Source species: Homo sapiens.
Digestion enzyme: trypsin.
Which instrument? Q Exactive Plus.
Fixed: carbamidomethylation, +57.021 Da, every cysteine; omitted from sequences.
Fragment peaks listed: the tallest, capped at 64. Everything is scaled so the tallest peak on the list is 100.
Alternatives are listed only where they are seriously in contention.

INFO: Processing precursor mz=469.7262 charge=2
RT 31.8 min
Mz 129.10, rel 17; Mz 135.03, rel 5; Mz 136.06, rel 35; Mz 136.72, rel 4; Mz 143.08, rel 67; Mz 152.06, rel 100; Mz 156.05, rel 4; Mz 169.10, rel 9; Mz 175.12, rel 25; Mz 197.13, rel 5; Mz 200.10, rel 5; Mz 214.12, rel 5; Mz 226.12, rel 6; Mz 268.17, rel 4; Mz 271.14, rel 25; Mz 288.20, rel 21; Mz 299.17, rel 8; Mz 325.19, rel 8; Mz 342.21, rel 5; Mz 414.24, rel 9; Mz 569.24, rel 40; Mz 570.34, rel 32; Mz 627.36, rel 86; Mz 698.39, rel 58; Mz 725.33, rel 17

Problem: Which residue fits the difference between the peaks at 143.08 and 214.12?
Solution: Gap: 71.04 | Match: alanine (A) | Residue mass: 71.04

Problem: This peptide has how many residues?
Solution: Its length is 10 residues.

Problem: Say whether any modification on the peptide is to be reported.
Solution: Yes. On the peptide: phosphorylation on S8.

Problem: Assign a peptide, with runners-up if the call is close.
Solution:
  AAAGVGGS[Phospho]LR	0.99

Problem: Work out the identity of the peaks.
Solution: 627.36 (y7-H3PO4), 143.08 (b2), 698.39 (y8-H3PO4), 569.24 (y5), 570.34 (y6-H3PO4), 271.14 (b4), 175.12 (y1), 288.20 (y2), 414.24 (y4-H3PO4), 299.17 (internal AAGV), 200.10 (internal AAG), 214.12 (b3)